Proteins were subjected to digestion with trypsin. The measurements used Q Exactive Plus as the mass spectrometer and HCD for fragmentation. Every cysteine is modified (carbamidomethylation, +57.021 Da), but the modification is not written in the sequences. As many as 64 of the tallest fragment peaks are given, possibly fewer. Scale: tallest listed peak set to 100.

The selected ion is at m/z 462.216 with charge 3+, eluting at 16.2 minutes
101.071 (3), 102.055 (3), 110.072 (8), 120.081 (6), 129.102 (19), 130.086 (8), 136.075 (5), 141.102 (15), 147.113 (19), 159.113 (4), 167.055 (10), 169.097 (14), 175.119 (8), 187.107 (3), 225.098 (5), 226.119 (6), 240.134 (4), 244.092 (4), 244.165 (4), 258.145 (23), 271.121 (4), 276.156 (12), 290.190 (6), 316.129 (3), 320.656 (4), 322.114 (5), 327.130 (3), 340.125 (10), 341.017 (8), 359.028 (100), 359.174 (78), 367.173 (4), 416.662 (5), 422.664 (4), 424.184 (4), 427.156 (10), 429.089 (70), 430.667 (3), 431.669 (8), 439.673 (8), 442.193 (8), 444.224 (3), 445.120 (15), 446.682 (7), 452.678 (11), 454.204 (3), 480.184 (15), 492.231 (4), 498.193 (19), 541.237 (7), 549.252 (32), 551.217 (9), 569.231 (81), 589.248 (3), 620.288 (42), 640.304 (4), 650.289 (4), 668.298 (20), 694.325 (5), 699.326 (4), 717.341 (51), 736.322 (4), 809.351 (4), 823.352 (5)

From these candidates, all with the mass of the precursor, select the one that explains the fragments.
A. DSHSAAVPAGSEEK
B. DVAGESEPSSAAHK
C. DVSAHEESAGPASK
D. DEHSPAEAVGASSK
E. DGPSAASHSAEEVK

Select A (DSHSAAVPAGSEEK). How many b and y ions match? 13 for A, 1 for B, 1 for C, 1 for D and 1 for E.

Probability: 99%
Annotation:
mz,ion
147.113,y1
276.156,y2
492.231,y4
549.252,y5
620.288,y6
717.341,y7
359.174,y7++
444.224,y9++
340.125,b3
427.156,b4
498.193,b5
569.231,b6
668.298,b7
129.102,y1-H2O
130.086,y1-NH3
258.145,y2-H2O
699.326,y7-H2O
322.114,b3-H2O
480.184,b5-H2O
551.217,b6-H2O
650.289,b7-H2O
541.237,a6
640.304,a7
141.102,internal PA-CO
169.097,internal PA
225.098,internal SH
226.119,internal PAG
367.173,internal HSAA
442.193,internal PAGSE
102.055,imm(E)
110.072,imm(H)